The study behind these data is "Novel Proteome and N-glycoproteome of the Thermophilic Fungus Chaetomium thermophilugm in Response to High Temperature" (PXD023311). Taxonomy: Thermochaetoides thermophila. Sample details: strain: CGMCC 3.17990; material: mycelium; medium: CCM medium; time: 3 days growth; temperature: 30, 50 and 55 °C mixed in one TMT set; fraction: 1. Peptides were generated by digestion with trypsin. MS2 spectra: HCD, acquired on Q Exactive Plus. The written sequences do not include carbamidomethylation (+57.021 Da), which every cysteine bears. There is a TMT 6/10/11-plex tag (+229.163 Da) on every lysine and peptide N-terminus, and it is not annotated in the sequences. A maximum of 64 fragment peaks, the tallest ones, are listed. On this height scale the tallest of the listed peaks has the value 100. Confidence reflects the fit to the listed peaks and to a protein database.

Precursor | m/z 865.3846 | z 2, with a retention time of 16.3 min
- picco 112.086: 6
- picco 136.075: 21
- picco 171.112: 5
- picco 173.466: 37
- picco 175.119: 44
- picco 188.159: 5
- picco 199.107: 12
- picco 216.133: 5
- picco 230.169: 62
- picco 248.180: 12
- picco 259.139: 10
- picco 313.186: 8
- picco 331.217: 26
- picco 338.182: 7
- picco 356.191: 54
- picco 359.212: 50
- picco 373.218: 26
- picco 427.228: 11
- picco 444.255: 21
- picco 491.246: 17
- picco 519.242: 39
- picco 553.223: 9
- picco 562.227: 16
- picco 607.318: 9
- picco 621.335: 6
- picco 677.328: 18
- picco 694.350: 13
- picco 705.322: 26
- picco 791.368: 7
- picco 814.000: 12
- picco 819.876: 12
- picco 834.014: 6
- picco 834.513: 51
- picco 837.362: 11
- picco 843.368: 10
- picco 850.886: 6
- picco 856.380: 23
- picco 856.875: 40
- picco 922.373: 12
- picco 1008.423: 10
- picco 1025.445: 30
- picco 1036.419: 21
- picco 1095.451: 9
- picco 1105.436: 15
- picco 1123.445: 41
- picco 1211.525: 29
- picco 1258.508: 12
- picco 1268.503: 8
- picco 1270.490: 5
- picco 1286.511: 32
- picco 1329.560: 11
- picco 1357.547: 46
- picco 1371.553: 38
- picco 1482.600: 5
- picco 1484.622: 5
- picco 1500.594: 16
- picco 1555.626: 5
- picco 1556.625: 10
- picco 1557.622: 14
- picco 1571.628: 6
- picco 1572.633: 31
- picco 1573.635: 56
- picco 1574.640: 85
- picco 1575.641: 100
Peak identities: immonium R-17 (112.09), immonium Y (136.08), int. PT-28 (171.11), y1 (175.12), int. PT (199.11), intact tag (230.17), y2-17 (259.14), a1 (331.22), y3-17 (356.19), b1 (359.21), y3 (373.22), y4-17 (427.23), y4 (444.26), a2 (491.25), b2 (519.24), y5 (607.32), a3 (677.33), y6 (694.35), b3 (705.32), y7-17 (791.37), p-18^2 (856.38), p-17^2 (856.88), b5 (922.37), y9-17 (1008.42), y9 (1025.45), b6 (1036.42), a7 (1095.45), b7-18 (1105.44), b7 (1123.45), y10 (1211.53), a8 (1258.51), b8-18 (1268.50), b8 (1286.51), a9 (1329.56), b9 (1357.55), y11 (1371.55)
Sequence: ECWCGNSYAPTR
P(correct): 99%
Close rivals: none
Mods: only the fixed ones
Elemental formula: C70[13C]4H109N20[15N]O23S2
Precursor mass error: -0.3 ppm
Bond coverage: 9 of 11
Source protein: WSC domain-containing protein (CTHT_0037010, G0S7P0)
Species: Chaetomium thermophilum
Residues whose order the peaks leave open: C4-G5, P10-T11